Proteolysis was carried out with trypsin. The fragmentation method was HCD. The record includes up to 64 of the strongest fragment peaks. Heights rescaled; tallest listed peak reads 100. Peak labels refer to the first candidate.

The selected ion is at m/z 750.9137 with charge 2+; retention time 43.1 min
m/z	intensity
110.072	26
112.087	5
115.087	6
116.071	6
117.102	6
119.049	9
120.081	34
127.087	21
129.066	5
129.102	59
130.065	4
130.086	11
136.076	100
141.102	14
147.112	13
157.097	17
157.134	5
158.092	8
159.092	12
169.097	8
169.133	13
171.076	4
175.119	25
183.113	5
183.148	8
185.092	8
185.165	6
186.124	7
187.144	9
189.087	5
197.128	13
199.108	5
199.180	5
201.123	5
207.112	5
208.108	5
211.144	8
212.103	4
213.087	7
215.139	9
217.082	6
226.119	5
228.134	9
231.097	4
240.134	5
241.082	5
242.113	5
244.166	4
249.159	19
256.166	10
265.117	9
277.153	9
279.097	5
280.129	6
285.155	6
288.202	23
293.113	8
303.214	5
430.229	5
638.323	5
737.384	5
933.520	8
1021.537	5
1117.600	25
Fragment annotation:
* 175.12 = y1 +R
* 638.32 = y6
* 737.38 = y7 +V
* 933.52 = y9 +PV
* 1117.60 = y11 +PS
* 157.10 = b2 +VG
* 256.17 = b3 +V
* 158.09 = y1-NH3
* 129.10 = a2
* 285.16 = int GVQ
* 112.09 = Imm-R-NH3
* 120.08 = Imm-F
Possible peptides:
1) VGVQPSPVVAAFSSR | 99%
Elemental formula: C67H109N19O20; Calculated monoisotopic mass: 1499.8096 Da; Mass error: +2.1 ppm; Matched intensity: 29%; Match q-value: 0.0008; Neutral mass: 1499.813 Da; Order not fixed by the main ion series: V1-G2, P5-S6, P7-V8, A10-S14